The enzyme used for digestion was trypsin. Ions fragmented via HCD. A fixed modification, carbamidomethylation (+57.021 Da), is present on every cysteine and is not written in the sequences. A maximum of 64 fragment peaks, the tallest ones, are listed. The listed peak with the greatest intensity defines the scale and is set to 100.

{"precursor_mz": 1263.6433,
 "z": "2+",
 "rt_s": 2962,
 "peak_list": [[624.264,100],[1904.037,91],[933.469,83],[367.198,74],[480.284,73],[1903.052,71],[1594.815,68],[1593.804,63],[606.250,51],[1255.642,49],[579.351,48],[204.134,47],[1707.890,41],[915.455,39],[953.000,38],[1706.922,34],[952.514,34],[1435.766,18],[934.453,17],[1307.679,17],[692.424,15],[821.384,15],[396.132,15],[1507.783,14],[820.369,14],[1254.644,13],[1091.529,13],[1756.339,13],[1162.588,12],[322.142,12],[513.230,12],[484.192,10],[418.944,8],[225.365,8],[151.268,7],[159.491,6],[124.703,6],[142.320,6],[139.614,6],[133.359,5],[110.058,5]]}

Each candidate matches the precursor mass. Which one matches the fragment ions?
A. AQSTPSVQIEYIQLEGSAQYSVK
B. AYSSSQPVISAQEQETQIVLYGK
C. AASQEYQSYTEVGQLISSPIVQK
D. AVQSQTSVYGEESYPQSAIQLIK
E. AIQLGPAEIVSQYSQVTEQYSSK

The peptide is AYSSSQPVISAQEQETQIVLYGK (B).

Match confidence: secure
Annotated peaks: y(2) 204.134, y(3) 367.198, y(4) 480.284, y(5) 579.351, y(6) 692.424, y(11) 1307.679, y(12) 1435.766, y(14) 1593.804, y(15) 1706.922, y(17) 1903.052, b(3) 322.142, b(6) 624.264, b(8) 820.369, b(9) 933.469, b(11) 1091.529, b(6)-H2O 606.250, b(9)-H2O 915.455, precursor-H2O²⁺ 1254.644, y(14) isotope 1594.815